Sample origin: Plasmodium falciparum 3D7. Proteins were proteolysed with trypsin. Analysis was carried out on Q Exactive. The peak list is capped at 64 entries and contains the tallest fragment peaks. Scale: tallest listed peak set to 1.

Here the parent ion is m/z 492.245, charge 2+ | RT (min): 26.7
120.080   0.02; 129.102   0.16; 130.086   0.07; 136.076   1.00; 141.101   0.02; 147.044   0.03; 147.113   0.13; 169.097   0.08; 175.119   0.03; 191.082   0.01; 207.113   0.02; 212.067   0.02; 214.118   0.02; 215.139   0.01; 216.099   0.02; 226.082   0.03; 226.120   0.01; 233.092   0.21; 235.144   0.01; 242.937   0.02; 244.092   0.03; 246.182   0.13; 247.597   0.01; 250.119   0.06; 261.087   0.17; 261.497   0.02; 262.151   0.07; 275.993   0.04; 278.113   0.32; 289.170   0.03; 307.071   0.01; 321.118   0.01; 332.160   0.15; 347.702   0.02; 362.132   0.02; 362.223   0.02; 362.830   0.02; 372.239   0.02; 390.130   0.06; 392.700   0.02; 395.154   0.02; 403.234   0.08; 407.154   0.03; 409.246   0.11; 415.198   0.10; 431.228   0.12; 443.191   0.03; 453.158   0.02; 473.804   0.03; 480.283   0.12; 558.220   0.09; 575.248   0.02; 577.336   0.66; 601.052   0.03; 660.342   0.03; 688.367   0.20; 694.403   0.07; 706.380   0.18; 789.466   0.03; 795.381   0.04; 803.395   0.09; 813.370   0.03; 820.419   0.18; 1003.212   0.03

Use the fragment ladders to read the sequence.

The precursor at m/z 492.245, charge 2+, has a neutral mass of 982.475 Da.

y series (read from the C-terminus; start 19.018, water plus a proton):
y1 147.113: +128.095 = K
y2 246.182: +99.069 = V
y3 409.246: +163.064 = Y
y4 480.283: +71.037 = A
y5 577.336: +97.053 = P
y6 706.380: +129.044 = E
y7 820.419: +114.039 = N
MH+ minus the last y ion: 163.06 = Y

b-ion series, N-terminus onward, starting at 1.007 (a proton):
b2 278.113: +277.106 = possibly N + Y (order not shown)
b3 407.154: +129.041 = E
b5 575.248: +168.094 = possibly A + P (order not shown)
Between the last b ion and the whole peptide (MH+ - H2O): 390.22 = an unassigned stretch

The peptide that matches is YNEPAYVK, with a calculated mass of 982.476 Da.

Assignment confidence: 99%
Identified fragments:
immonium Y: 136.076
y5: 577.336
b2: 278.113
y6-18: 688.367
y6: 706.380
y7: 820.419
b2-17: 261.087
y1-18: 129.102
internal PAY: 332.160
y1: 147.113
y2: 246.182
internal PAYV: 431.228
y4: 480.283
y3: 409.246
y7-17: 803.395
b5-17: 558.220
internal PA: 169.097
y1-17: 130.086
a2: 250.119
b3-17: 390.130
y5^2+: 289.170
internal NE: 244.092
b3: 407.154
internal NE-18: 226.082
b5: 575.248
internal NE-28: 216.099
internal PA-28: 141.101